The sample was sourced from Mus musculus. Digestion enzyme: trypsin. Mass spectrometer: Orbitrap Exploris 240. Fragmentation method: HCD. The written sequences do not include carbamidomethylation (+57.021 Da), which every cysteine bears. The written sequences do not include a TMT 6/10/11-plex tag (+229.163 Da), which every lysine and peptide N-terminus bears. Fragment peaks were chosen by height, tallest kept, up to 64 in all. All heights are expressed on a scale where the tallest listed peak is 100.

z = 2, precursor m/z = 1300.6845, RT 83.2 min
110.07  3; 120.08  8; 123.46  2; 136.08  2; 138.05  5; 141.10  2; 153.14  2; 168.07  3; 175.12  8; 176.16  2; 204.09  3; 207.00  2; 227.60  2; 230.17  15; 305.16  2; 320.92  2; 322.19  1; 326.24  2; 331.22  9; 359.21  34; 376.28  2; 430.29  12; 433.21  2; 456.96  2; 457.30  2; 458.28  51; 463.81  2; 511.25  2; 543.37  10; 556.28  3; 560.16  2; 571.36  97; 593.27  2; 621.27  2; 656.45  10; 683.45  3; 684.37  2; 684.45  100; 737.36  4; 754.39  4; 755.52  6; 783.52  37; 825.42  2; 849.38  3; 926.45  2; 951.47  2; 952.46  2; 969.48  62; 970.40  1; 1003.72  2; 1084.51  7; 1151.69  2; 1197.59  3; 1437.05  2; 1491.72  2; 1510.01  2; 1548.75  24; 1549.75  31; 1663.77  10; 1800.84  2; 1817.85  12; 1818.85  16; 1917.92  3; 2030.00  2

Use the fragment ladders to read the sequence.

The uncharged mass of the precursor at m/z 1300.6845 (2+) is 2599.354 Da.

Reading from the C-terminal end, the y series starts at water plus a proton (19.018):
y1 175.12: +156.10 = R
y2 322.19: +147.07 = F
y4 556.28: +234.09 = a gap consistent with A + Y, or F + S
y6 754.39: +198.11 = a gap consistent with P + T
y7 825.42: +71.03 = A
y9 969.48: +144.06 = a gap consistent with G + S
y10 1084.51: +115.03 = D
y11 1197.59: +113.08 = L/I
y13 1491.72: +294.13 = a mass that would fit F + F
y14 1548.75: +57.03 = G
y15 1663.77: +115.02 = a mass that would fit D
y17 1817.85: +154.08 = a gap consistent with G + P
y19 2030.00: +212.15 = a gap consistent with L/I + V
What is left from the last y ion to MH+: 570.36 = an unresolved gap

Here is the b series, read from the N-terminus and starting from a proton (1.007):
b1 359.21: +358.20 = E with the terminal +229.16
b2 458.28: +99.07 = V
b3 571.36: +113.08 = L/I
b4 684.45: +113.09 = L/I
b5 783.52: +99.07 = V

That gives EVLLV[154.08][115.02]G[294.13]LD[144.06]A[198.11][234.09]FR; these steps do not settle the rest. Read L as L or I.

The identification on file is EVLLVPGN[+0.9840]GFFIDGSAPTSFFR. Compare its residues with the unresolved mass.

- PG: calculated 154.074, observed 154.08
- N[+0.9840]: calculated 115.027, observed 115.02
- FF: calculated 294.137, observed 294.13
- GS: calculated 144.053, observed 144.06
- PT: calculated 198.100, observed 198.11
- SF: calculated 234.100, observed 234.09
Its calculated mass is 2599.353 Da, and the precursor gives 2599.354.

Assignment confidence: 98%
What each peak is: 175.12 [y1], 322.19 [y2], 556.28 [y4], 754.39 [y6], 825.42 [y7], 969.48 [y9], 1084.51 [y10], 1197.59 [y11], 1491.72 [y13], 1548.75 [y14], 1663.77 [y15], 1817.85 [y17], 2030.00 [y19], 359.21 [b1], 458.28 [b2], 571.36 [b3], 684.45 [b4], 783.52 [b5], 305.16 [y2-NH3], 737.36 [y6-NH3], 951.47 [y9-H2O], 952.46 [y9-NH3], 331.22 [a1], 430.29 [a2], 543.37 [a3], 656.45 [a4], 755.52 [a5], 326.24 [internal VLL], 433.21 [internal FIDG], 621.27 [internal PGN[+0.9840]GFF], 120.08 [F immonium], 230.17 [whole tag], 1549.75 [y14 iso1], 1818.85 [y17 iso1]